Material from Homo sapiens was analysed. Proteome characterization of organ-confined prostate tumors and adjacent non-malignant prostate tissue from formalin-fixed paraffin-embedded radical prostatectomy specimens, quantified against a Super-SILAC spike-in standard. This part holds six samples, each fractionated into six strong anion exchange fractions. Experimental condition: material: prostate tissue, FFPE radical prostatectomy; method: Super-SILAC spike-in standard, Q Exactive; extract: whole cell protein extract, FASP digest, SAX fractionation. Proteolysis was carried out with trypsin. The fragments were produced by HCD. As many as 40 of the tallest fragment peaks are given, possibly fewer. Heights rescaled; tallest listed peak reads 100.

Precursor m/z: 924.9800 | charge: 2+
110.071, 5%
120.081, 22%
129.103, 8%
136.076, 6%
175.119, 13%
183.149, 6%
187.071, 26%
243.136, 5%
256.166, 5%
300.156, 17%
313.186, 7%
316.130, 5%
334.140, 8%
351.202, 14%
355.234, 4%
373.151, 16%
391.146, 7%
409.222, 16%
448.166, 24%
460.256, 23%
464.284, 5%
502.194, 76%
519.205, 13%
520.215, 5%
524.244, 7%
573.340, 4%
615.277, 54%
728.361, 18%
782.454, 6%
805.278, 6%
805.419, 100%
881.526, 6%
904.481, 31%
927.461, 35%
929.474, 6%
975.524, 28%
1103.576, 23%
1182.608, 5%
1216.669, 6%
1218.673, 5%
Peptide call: Q(deam)GFGELLQAVPLADSFR
Conf.: 0.99
Mods: deamidation on Q1; Molecular formula: C84H129N21O26; Mass error: +2.0 ppm; Explained intensity: 76%; From protein: DNA repair nuclease/redox regulator APEX1 (APEX1, P27695); Position in protein: 238-254
Annotated peaks: 120.081 (imm F), 175.119 (y1), 187.071 (b2), 243.136 (int(EL)), 300.156 (int(GEL)), 313.186 (int(LQA)), 316.130 (b3-H2O), 334.140 (b3), 355.234 (int(LLQ)), 373.151 (b4-H2O), 409.222 (y3), 502.194 (b5-H2O), 524.244 (y4), 615.277 (b6-H2O), 728.361 (b7-H2O), 805.419 (y7), 904.481 (y8), 927.461 (b9-H2O), 975.524 (y9), 1103.576 (y10), 1216.669 (y11)